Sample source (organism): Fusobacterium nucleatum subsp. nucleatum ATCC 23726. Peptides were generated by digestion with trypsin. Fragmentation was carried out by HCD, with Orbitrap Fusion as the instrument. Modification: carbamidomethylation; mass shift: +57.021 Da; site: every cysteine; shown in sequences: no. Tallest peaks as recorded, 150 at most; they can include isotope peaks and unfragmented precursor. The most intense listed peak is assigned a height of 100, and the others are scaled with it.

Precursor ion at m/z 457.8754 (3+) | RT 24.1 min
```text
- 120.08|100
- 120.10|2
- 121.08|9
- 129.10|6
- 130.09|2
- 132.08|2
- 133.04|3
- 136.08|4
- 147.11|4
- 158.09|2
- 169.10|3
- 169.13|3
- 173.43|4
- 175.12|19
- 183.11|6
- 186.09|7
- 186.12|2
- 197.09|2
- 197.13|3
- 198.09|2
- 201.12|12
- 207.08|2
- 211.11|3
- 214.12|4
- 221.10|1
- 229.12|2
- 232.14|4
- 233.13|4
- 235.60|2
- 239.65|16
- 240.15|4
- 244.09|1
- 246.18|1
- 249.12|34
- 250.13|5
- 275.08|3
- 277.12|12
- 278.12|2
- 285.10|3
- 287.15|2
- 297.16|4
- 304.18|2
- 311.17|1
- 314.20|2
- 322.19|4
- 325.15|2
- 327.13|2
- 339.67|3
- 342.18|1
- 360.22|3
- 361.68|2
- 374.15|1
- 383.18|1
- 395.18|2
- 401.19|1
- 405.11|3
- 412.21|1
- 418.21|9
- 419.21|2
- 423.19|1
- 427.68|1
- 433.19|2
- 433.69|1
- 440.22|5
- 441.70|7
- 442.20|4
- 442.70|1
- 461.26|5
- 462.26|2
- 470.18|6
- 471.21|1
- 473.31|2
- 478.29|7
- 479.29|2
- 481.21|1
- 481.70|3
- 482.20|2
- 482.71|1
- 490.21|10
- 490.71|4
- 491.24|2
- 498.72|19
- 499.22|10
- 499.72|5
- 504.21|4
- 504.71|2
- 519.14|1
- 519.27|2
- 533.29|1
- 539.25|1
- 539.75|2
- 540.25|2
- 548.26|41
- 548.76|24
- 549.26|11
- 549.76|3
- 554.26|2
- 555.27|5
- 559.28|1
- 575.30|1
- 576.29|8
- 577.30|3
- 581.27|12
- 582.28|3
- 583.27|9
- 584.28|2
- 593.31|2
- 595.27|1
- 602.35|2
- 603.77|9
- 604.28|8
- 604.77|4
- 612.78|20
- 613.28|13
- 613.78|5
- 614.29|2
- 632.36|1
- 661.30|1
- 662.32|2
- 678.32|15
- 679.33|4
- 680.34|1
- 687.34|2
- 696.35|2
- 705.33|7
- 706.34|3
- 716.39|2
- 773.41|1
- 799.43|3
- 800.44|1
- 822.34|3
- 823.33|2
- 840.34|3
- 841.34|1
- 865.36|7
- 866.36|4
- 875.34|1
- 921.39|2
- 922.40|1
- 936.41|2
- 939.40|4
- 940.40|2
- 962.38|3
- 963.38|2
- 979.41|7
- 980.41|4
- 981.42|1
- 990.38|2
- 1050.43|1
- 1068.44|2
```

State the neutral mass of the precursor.
1370.604 Da; that is (m/z − 1.00728) times 3.

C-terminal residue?
Arginine, i.e. R.

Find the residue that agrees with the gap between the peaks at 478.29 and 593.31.
A difference of 115.02 is observed; it matches aspartate (D), residue mass 115.03.

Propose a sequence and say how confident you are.
FEVNCEDFRR
ID confidence: confident, 99%
Competing matches: none

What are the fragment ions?
120.08 [Imm-F] | 121.08 [Imm-F iso1] | 133.04 [Imm-C(cam)] | 158.09 [y1-NH3] | 175.12 [y1] | 186.12 [internal VN-CO] | 201.12 [internal EV-CO] | 211.11 [internal EV-H2O] | 214.12 [internal VN] | 229.12 [internal EV] | 239.65 [y3(2+)] | 240.15 [y3(2+) iso1] | 249.12 [a2] | 250.13 [a2 iso1] | 275.08 [internal NC] | 277.12 [b2] | 278.12 [b2 iso1] | 297.16 [y4(2+)] | 304.18 [internal FR] | 314.20 [y2-NH3] | 361.68 [y5(2+)] | 374.15 [internal VNC] | 405.11 [internal CED] | 419.21 [internal DFR] | 433.19 [y6-NH3(2+)] | 433.69 [y6-NH3(2+) iso1] | 441.70 [y6(2+)] | 442.20 [y6(2+) iso1] | 442.70 [y6(2+) iso2] | 461.26 [y3-NH3] | 462.26 [y3-NH3 iso1] | 478.29 [y3] | 479.29 [y3 iso1] | 490.21 [y7-NH3(2+)] | 490.71 [y7-NH3(2+) iso1] | 498.72 [y7(2+)] | 499.22 [y7(2+) iso1] | 499.72 [y7(2+) iso2] | 539.25 [y8-H2O(2+)] | 539.75 [y8-NH3(2+)] | 540.25 [y8-NH3(2+) iso1] | 548.26 [y8(2+)] | 548.76 [y8(2+) iso1] | 549.26 [y8(2+) iso2] | 549.76 [y8(2+) iso3] | 576.29 [y4-NH3] | 577.30 [y4-NH3 iso1] | 593.31 [y4] | 603.77 [y9-H2O(2+)] | 604.28 [y9-H2O(2+) iso1] | 604.77 [y9-H2O(2+) iso2] | 612.78 [y9(2+)] | 613.28 [y9(2+) iso1] | 613.78 [y9(2+) iso2] | 705.33 [y5-NH3] | 706.34 [y5-NH3 iso1] | 865.36 [y6-NH3] | 866.36 [y6-NH3 iso1] | 979.41 [y7-NH3] | 980.41 [y7-NH3 iso1] | 981.42 [y7-NH3 iso2]

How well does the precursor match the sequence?
The calculated m/z comes out at 457.8752, for an error of +0.5 ppm.

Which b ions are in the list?
b2.

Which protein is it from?
Transcription termination/antitermination protein NusA (nusA, D5RDJ3), residues 101 to 110.

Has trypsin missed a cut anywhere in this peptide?
missed=1; after R9.